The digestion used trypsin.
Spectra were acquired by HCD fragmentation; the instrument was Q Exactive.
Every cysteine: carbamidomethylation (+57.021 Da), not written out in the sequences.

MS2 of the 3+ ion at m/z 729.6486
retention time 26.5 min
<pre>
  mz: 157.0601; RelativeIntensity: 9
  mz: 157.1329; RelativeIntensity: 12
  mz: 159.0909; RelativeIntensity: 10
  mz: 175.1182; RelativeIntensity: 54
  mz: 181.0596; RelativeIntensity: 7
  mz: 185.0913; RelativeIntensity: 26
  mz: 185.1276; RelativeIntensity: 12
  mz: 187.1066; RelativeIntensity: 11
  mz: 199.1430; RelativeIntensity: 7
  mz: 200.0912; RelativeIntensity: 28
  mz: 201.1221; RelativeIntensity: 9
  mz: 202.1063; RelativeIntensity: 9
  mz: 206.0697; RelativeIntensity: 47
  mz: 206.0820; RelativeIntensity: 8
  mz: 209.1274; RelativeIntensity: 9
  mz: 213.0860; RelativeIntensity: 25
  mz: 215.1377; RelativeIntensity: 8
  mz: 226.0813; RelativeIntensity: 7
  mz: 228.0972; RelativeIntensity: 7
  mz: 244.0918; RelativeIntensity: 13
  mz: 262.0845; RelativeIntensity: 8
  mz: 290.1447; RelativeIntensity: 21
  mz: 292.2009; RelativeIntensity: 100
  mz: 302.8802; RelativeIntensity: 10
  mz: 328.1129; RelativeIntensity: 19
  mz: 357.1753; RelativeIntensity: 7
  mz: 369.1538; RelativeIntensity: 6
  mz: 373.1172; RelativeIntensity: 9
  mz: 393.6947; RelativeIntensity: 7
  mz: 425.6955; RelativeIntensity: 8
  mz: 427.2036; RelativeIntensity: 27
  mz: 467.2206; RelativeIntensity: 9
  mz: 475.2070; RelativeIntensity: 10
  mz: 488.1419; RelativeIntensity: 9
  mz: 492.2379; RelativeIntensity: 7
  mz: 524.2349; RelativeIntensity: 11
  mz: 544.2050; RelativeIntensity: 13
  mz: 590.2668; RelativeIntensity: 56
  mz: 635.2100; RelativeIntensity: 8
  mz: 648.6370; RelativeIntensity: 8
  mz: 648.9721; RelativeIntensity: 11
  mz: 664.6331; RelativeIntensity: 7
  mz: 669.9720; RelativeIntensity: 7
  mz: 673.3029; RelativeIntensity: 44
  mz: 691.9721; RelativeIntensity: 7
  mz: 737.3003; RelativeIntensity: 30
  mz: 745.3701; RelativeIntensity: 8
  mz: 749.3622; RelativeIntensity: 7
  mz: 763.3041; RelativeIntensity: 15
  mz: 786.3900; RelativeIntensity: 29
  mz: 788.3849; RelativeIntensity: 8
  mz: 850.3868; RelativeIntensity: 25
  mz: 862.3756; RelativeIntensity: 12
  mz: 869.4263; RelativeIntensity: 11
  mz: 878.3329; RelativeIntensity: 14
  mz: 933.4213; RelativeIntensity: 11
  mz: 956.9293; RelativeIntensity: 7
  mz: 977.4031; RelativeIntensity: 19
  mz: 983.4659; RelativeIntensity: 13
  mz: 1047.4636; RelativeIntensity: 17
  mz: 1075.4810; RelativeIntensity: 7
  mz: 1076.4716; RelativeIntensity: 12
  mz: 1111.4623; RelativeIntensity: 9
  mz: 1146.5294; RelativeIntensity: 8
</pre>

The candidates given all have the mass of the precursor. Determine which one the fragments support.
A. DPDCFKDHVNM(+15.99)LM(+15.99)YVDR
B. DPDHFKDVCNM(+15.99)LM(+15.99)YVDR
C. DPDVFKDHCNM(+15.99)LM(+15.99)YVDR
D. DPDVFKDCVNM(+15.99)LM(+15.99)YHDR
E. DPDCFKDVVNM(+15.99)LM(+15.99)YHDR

Chosen: E (DPDCFKDVVNM(+15.99)LM(+15.99)YHDR).

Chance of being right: 99%
Matched peaks: 590.27 -> y4; 175.12 -> y1; 673.30 -> y5-CH4SO; 737.30 -> y5; 786.39 -> y6-CH4SO; 427.20 -> y3; 185.09 -> a2; 850.39 -> y6; 213.09 -> b2; 290.14 -> y2; 977.40 -> b8; 328.11 -> b3; 1047.46 -> y8-CH4SO; 763.30 -> b6; 878.33 -> b7; 1076.47 -> b9; 933.42 -> y7-CH4SO; 373.12 -> internal PDC; 1111.46 -> y8; 488.14 -> b4; 425.70 -> y6++; 635.21 -> b5; 1146.53 -> y9-CH4SO; 393.69 -> y6-CH4SO++; 369.15 -> y5++